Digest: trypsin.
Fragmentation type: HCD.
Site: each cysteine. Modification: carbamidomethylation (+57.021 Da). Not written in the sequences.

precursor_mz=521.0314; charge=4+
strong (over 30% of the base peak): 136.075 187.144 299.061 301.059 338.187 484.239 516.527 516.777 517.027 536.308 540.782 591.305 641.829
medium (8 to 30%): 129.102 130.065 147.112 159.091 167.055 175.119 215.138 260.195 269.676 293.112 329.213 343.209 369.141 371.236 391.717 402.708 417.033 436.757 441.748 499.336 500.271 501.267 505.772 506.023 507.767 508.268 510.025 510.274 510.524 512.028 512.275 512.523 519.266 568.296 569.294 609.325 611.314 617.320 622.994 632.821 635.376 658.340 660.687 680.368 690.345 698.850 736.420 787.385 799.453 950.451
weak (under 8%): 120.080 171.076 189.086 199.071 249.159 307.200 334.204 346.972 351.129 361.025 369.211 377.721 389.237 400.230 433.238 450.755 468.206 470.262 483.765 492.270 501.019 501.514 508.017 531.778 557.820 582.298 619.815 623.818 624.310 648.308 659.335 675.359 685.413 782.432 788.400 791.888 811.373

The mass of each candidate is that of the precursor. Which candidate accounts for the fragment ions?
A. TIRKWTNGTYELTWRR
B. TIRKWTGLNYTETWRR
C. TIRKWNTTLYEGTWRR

Candidate C, TIRKWNTTLYEGTWRR. Compare the matched b and y ions: 14 for A, 11 for B and 21 for C.

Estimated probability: 99%
Fragment assignments: 136.075: immonium Y, 159.091: immonium W, 175.119: y1, 187.144: a2, 215.138: b2, 293.112: internal YE, 334.204: b5-H2O(2+), 338.187: y5(2+), 343.209: b5(2+), 371.236: b3, 391.717: b6-NH3(2+), 400.230: b6(2+), 402.708: y6(2+), 441.748: b7-H2O(2+), 450.755: b7(2+), 484.239: y7(2+), 492.270: b8-H2O(2+), 499.336: b4, 500.271: y3-NH3, 516.527: prec-H2O(4+), 516.777: prec-NH3(4+), 517.027: prec-NH3(4+) isotope, 531.778: y8-H2O(2+), 540.782: y8(2+), 557.820: b9(2+), 582.298: y9-H2O(2+), 591.305: y9(2+), 622.994: y14(3+), 632.821: y10-H2O(2+), 641.829: y10(2+), 658.340: y5-NH3, 660.687: y15(3+), 675.359: y5, 685.413: b5, 698.850: y11(2+), 782.432: b6-NH3, 787.385: y6-NH3, 791.888: y12(2+), 799.453: b6, 950.451: y7-NH3